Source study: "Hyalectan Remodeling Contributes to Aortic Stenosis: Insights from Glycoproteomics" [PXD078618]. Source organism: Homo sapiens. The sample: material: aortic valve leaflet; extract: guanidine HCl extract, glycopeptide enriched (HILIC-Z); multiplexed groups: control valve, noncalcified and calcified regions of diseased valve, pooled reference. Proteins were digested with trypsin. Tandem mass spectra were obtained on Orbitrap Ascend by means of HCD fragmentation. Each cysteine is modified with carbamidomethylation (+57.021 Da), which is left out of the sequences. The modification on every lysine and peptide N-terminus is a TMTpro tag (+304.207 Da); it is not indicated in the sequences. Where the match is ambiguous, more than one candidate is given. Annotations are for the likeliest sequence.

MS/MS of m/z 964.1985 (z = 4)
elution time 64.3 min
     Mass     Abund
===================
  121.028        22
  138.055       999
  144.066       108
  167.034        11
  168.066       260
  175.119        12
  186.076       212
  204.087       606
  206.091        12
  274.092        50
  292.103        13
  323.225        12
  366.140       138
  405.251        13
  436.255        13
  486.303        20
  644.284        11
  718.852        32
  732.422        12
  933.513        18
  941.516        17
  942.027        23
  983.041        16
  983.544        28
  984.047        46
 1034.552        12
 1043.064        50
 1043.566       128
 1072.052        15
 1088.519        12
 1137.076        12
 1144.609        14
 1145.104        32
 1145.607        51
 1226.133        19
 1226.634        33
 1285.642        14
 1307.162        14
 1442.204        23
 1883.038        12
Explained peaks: 175.119 y1 +R, 486.303 y4 +PTL, 436.255 b1 +M, 138.055 HexNAc fragment, 144.066 HexNAc fragment, 168.066 HexNAc-2H2O, 186.076 HexNAc-H2O, 204.087 HexNAc, 366.140 HexHexNAc, 941.516 Y0^2, 1043.064 Y1^2, 1144.609 Y2^2, 1145.104 Y2^2 iso1, 1145.607 Y2^2 iso2
Putative peptide: MIENGSLSFLPTLR plus an N-glycan near 1972 Da; its composition is open - probable, 90%
Measured neutral mass: 3852.765 Da